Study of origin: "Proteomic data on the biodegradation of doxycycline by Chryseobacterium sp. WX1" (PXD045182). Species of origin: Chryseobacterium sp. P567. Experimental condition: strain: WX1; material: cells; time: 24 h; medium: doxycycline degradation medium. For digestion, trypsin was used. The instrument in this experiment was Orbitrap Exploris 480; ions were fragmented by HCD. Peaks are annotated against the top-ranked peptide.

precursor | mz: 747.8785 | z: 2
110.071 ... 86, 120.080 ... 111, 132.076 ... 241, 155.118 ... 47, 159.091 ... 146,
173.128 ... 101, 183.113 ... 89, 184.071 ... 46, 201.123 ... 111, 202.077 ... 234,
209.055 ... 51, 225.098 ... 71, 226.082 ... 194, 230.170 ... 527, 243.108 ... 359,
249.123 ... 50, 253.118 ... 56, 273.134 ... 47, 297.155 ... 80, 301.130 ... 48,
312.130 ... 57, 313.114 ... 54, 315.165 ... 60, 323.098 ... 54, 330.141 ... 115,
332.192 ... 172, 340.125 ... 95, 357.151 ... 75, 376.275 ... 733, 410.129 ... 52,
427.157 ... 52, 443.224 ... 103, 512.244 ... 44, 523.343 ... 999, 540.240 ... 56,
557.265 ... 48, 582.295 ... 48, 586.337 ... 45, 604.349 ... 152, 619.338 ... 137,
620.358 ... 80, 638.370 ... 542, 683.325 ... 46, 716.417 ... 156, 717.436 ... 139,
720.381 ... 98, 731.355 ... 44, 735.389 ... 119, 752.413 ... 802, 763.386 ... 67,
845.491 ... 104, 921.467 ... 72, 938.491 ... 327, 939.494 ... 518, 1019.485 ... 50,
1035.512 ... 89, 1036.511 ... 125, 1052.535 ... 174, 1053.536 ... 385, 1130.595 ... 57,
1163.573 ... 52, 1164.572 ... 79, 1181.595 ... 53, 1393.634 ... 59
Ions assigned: [(523.343, "y2"), (752.413, "y4"), (376.275, "y1"), (638.370, "y3"), (230.170, "whole tag"), (243.108, "int. NQ"), (938.491, "y5"), (1052.535, "y6"), (159.091, "Imm-W"), (735.389, "y4-NH3"), (330.141, "int. SNQ"), (120.080, "Imm-F"), (201.123, "b2"), (443.224, "b4"), (173.128, "a2"), (183.113, "b2-H2O"), (1035.512, "y6-NH3"), (297.155, "b3-H2O"), (620.358, "y3-H2O"), (357.151, "int. NQN"), (921.467, "y5-NH3"), (315.165, "b3"), (312.130, "int. SNQ-H2O"), (540.240, "b5-NH3"), (1163.573, "y7-NH3"), (557.265, "b5"), (301.130, "int. NW"), (273.134, "int. NW-CO")]
Plausible peptides:
1. LSNQNWNDFK[TMT6plex], probability 99%
Modified residues: a TMT 6/10/11-plex tag on K10 | Elemental formula: C64[13C]4H100N17[15N]O20 | Calculated monoisotopic mass: 1493.7466 Da | Precursor mass error: -2.8 ppm | Matched intensity: 61% | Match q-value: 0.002 | Observed mass: 1493.742 Da | Order not fixed by the main ion series: L1-S2